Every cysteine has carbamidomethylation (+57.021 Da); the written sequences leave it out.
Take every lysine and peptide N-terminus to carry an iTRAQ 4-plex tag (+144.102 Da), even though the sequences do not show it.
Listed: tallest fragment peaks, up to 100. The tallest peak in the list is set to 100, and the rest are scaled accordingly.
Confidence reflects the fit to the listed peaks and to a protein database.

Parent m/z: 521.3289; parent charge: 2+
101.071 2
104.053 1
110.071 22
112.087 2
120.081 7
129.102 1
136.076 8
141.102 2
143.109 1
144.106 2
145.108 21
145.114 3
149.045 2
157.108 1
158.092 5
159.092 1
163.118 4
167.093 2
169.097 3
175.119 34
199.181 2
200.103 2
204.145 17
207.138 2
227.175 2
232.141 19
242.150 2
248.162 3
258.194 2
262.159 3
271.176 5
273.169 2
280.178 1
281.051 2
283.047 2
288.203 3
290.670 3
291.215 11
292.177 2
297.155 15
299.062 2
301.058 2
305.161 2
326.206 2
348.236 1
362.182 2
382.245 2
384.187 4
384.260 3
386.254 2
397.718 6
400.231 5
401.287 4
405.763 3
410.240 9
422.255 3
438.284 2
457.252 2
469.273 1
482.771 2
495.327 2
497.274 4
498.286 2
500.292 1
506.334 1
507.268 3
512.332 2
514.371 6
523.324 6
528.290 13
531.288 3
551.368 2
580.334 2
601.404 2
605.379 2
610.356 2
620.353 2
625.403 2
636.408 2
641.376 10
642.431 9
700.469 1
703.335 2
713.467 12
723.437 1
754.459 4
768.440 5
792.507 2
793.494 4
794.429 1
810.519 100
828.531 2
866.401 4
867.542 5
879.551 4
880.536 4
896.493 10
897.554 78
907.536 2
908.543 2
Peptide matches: {"SPAQILLR": 0.50, "SPAQILIR": 0.50}
Measured neutral mass: 1040.643 Da
Assignments, taking the likeliest candidate:
mz,ion
175.119,y1
288.203,y2
401.287,y3
514.371,y4
642.431,y5
713.467,y6
810.519,y7
405.763,y7²⁺
232.141,b1
400.231,b3
528.290,b4
641.376,b5
754.459,b6
867.542,b7
157.108,y1-H2O
158.092,y1-NH3
271.176,y2-NH3
384.260,y3-NH3
625.403,y5-NH3
793.494,y7-NH3
204.145,a1
500.292,a4
141.102,internal PA-CO
169.097,internal PA
199.181,internal IL-CO
200.103,internal AQ
227.175,internal IL
242.150,internal QI
297.155,internal PAQ
410.240,internal PAQI
523.324,internal PAQIL
636.408,internal PAQILL
101.071,Imm-Q
112.087,Imm-R-NH3
145.108,cleaved tag

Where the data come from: The sample comes from Mus musculus. Sample details: material: sperm; itraq mix: Cmtm4 knockout and wild type. Proteolytic enzyme: trypsin. The instrument in this experiment was Q Exactive.